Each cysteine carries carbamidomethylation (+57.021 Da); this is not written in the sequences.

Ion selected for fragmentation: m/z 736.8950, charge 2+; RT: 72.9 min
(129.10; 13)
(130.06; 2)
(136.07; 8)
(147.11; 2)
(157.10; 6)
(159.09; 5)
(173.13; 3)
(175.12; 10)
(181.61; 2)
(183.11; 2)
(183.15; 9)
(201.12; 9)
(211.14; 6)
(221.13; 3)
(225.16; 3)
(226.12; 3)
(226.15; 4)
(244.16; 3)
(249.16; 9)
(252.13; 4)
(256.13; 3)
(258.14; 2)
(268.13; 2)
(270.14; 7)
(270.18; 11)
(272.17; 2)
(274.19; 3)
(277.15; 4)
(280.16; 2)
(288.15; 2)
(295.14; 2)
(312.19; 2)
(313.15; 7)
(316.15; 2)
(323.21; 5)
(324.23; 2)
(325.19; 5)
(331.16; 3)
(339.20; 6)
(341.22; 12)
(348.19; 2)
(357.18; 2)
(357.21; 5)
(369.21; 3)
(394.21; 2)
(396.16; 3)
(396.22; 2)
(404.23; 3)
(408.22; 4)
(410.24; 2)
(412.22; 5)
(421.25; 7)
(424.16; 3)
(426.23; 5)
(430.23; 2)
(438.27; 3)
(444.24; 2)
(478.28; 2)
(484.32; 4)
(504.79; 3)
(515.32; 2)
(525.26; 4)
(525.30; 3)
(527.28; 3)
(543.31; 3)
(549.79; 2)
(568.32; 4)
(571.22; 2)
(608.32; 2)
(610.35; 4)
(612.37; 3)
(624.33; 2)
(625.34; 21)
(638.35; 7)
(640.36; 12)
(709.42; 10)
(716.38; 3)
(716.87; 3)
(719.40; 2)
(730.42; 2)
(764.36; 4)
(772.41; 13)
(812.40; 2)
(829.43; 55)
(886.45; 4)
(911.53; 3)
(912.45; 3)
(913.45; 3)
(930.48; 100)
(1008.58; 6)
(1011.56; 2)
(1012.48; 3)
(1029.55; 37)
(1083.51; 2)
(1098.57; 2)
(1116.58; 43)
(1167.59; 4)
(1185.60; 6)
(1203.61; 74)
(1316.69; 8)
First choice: GVISSVTGFGFFVR
Probability correct: 0.99
Runners-up: nothing close
Monoisotopic mass: 1471.7823 Da
Intensity explained: 66%
Bonds covered: 12 of 13
Observed mass: 1471.775 Da
Order not fixed by the main ion series: G1-V2
Peak annotations:
* 129.10 = a2
* 157.10 = b2
* 173.13 = internal IS-CO
* 175.12 = y1
* 183.11 = internal IS-H2O
* 201.12 = internal IS
* 258.14 = internal VTG
* 270.14 = internal ISS-H2O
* 270.18 = b3
* 274.19 = y2
* 288.15 = internal ISS
* 339.20 = b4-H2O
* 357.21 = b4
* 404.23 = y3-NH3
* 421.25 = y3
* 426.23 = b5-H2O
* 444.24 = b5
* 515.32 = a6
* 525.30 = b6-H2O
* 543.31 = b6
* 549.79 = y10-H2O^2
* 568.32 = y4
* 608.32 = y5-NH3
* 625.34 = y5
* 772.41 = y6
* 812.40 = y7-NH3
* 829.43 = y7
* 913.45 = y8-NH3
* 930.48 = y8
* 1029.55 = y9
* 1098.57 = y10-H2O
* 1116.58 = y10
* 1185.60 = y11-H2O
* 1203.61 = y11
* 1316.69 = y12

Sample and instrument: Digested with trypsin. The spectra come from Orbitrap Fusion Lumos, and fragmentation was by HCD.